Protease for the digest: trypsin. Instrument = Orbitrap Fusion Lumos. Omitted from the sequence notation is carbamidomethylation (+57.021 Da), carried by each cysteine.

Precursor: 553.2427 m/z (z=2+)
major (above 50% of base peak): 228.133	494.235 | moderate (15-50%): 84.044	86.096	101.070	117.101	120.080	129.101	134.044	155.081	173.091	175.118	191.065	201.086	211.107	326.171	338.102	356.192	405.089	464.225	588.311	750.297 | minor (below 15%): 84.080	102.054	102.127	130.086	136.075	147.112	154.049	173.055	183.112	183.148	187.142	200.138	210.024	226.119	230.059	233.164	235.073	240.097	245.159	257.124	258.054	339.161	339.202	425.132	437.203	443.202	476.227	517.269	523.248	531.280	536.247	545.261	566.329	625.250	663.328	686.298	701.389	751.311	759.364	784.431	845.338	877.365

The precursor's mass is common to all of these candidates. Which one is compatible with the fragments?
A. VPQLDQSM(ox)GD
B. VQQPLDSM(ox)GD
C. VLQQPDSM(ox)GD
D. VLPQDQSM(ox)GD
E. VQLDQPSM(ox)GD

Choice B (VQQPLDSM(ox)GD).

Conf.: 0.99
Ion assignments: 84.04 is Imm-Q-NH3; 86.10 is Imm-L/I; 101.07 is Imm-Q; 134.04 is y(1); 173.06 is y(2)-H2O; 191.07 is y(2); 200.14 is a(2); 211.11 is b(2)-NH3; 228.13 is b(2); 326.17 is int(PLD); 338.10 is y(3); 339.16 is b(3)-NH3; 339.20 is int(QPL); 356.19 is b(3); 425.13 is y(4); 566.33 is b(5); 686.30 is y(7)-CH4SO; 750.30 is y(7)